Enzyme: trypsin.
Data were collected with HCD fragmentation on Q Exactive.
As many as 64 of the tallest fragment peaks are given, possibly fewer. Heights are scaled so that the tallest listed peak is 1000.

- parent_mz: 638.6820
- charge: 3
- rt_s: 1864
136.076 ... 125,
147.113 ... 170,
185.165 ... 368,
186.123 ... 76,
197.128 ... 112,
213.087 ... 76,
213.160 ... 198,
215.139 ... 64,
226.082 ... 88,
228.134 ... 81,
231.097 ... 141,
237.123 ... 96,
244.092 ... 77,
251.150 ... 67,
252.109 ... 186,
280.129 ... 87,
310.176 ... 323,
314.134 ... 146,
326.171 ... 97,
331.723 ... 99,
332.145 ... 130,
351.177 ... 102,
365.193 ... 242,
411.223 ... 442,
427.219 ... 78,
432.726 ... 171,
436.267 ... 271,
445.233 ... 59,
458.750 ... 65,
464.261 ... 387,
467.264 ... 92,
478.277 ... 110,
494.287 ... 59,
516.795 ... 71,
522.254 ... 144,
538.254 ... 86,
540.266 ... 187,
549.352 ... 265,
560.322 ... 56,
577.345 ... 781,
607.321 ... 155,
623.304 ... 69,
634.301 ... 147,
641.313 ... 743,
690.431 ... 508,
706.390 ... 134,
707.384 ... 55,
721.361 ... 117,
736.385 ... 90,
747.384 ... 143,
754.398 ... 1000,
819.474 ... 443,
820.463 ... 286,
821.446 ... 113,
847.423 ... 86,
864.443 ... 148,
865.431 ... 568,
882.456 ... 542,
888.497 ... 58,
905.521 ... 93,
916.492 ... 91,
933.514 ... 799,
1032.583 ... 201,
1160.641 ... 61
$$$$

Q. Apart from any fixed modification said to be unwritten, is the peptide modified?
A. The answer is no.

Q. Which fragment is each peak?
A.
imm Y 136.076
y1+ 147.113
a2+ 185.165
int(LT-H2O) 197.128
int(TE-H2O) 213.087
b2+ 213.160
int(LT) 215.139
int(EN-H2O) 226.082
int(VQ) 228.134
int(TE) 231.097
int(EN) 244.092
int(HL) 251.150
int(NH) 252.109
y2+ 310.176
int(TET-H2O) 314.134
int(TET) 332.145
int(VNH) 351.177
int(NHL) 365.193
y3+ 411.223
y7-H2O++ 432.726
a4+ 436.267
b8-NH3++ 458.750
b4+ 464.261
b8++ 467.264
int(NHLI) 478.277
b9++ 516.795
y4-H2O+ 522.254
y4+ 540.266
a5+ 549.352
b5-NH3+ 560.322
b5+ 577.345
y5-H2O+ 623.304
y5+ 641.313
b6+ 690.431
y6-H2O+ 736.385
y6+ 754.398
b7+ 819.474
y7-H2O+ 864.443
y7-NH3+ 865.431
y7+ 882.456
a8+ 905.521
b8-NH3+ 916.492
b8+ 933.514
b9+ 1032.583
b10+ 1160.641

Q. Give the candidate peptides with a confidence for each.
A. IVNHLIENVQLTETYK
Confidence: 99%

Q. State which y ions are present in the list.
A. y1, y2, y3, y4, y5, y6 and y7.

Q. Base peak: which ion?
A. m/z 754.398 corresponds to y6+, i.e. the last 6 residues (LTETYK), charge 1+.

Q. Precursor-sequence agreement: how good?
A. Taking 638.6826 as the calculated m/z, the error equals -0.9 ppm.

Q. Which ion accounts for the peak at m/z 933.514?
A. What appears at m/z 933.514 is b8+, namely the first 8 residues (IVNHLIEN), charge 1+.